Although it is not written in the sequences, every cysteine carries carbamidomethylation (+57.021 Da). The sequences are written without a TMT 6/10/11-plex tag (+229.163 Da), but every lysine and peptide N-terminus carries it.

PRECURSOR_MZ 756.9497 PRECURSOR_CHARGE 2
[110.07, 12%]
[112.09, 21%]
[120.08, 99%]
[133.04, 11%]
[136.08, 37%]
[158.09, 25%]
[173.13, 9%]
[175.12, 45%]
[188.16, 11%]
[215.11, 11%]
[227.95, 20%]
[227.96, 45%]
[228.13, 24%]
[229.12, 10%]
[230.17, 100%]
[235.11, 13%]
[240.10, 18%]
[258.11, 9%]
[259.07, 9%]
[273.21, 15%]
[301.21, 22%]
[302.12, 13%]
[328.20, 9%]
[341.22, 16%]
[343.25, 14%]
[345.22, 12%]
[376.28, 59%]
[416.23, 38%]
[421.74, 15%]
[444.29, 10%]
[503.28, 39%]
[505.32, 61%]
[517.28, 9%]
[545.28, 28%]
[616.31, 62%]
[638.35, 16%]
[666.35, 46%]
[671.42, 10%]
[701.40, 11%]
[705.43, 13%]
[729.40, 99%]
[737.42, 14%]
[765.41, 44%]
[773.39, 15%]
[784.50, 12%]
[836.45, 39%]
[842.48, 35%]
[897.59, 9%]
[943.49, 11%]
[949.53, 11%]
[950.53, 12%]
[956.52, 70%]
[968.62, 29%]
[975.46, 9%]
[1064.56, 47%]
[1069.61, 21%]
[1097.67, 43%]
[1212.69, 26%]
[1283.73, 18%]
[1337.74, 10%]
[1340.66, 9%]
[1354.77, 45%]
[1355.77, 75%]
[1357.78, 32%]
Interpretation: ADEAILNLVLGR
Confidence: near certain, 99%
Elemental formula: C64[13C]4H118N17[15N]O20; Theoretical neutral mass: 1511.8874 Da; Mass error: -1.7 ppm; Backbone bonds with an ion: 10 of 11; Precursor neutral mass: 1511.885 Da; Residues whose order the peaks leave open: L10-G11
Fragment matches:
[110.07, 12%] [unknown]
[112.09, 21%] [Imm-R-17]
[120.08, 99%] [unknown]
[133.04, 11%] [unknown]
[136.08, 37%] [unknown]
[158.09, 25%] [y1-17]
[173.13, 9%] [unknown]
[175.12, 45%] [y1]
[188.16, 11%] [unknown]
[215.11, 11%] [y2-17]
[227.95, 20%] [unknown]
[227.96, 45%] [unknown]
[228.13, 24%] [unknown]
[229.12, 10%] [unknown]
[230.17, 100%] [cleaved tag]
[235.11, 13%] [unknown]
[240.10, 18%] [unknown]
[258.11, 9%] [unknown]
[259.07, 9%] [unknown]
[273.21, 15%] [a1]
[301.21, 22%] [b1]
[302.12, 13%] [unknown]
[328.20, 9%] [y3-17]
[341.22, 16%] [int ILN]
[343.25, 14%] [unknown]
[345.22, 12%] [y3]
[376.28, 59%] [unknown]
[416.23, 38%] [b2]
[421.74, 15%] [unknown]
[444.29, 10%] [y4]
[503.28, 39%] [unknown]
[505.32, 61%] [unknown]
[517.28, 9%] [a3]
[545.28, 28%] [b3]
[616.31, 62%] [b4]
[638.35, 16%] [unknown]
[666.35, 46%] [unknown]
[671.42, 10%] [y6]
[701.40, 11%] [a5]
[705.43, 13%] [unknown]
[729.40, 99%] [b5]
[737.42, 14%] [unknown]
[765.41, 44%] [unknown]
[773.39, 15%] [unknown]
[784.50, 12%] [y7]
[836.45, 39%] [unknown]
[842.48, 35%] [b6]
[897.59, 9%] [y8]
[943.49, 11%] [unknown]
[949.53, 11%] [unknown]
[950.53, 12%] [unknown]
[956.52, 70%] [b7]
[968.62, 29%] [y9]
[975.46, 9%] [unknown]
[1064.56, 47%] [unknown]
[1069.61, 21%] [b8]
[1097.67, 43%] [y10]
[1212.69, 26%] [y11]
[1283.73, 18%] [unknown]
[1337.74, 10%] [unknown]
[1340.66, 9%] [unknown]
[1354.77, 45%] [unknown]
[1355.77, 75%] [unknown]
[1357.78, 32%] [unknown]

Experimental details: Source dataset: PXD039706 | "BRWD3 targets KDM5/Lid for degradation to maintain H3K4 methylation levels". The sample comes from Drosophila melanogaster. Sample details: material: embryos; time: 18-24 h after egg laying; extract: anti-HA immunoprecipitation; mixed conditions: BRWD3-HA IP and Oregon-R control IP, 3 replicates each. Digestion was done with trypsin. Spectra were recorded on Orbitrap Fusion using HCD fragmentation.